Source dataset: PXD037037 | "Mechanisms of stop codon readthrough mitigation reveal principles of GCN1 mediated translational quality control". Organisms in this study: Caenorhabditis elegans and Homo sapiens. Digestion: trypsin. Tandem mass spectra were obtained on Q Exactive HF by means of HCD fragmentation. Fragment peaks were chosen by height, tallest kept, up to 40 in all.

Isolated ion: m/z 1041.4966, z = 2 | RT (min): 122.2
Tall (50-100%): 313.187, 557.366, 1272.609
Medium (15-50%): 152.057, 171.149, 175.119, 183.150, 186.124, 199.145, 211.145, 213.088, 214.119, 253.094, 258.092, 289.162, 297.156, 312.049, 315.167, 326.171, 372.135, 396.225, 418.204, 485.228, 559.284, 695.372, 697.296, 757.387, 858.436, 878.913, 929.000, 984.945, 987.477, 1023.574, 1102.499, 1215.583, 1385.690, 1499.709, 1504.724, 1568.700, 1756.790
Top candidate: IPDPC(cam)NIGLN(deam)ETPEIENR (confidence 99%)
Elemental formula: C87H140N24O33S; Calculated mass: 2080.9735 Da; Mass error: +2.5 ppm; Intensity explained: 49%; Protein: ATP synthase subunit d, mitochondrial (atp-5, Q17763); Organism: Caenorhabditis elegans
Fragment assignments: 175.119 y1+, 289.162 y2+, 418.204 y3+, 757.387 y6+, 858.436 y7+, 987.477 y8+, 1102.499 y9+, 1215.583 y10+, 1272.609 y11+, 1385.690 y12+, 878.913 y15++, 984.945 y17++, 211.145 b2+, 326.171 b3+, 697.296 b6+, 183.150 a2+, 213.088 int PD, 258.092 int PC(cam), 372.135 int PC(cam)N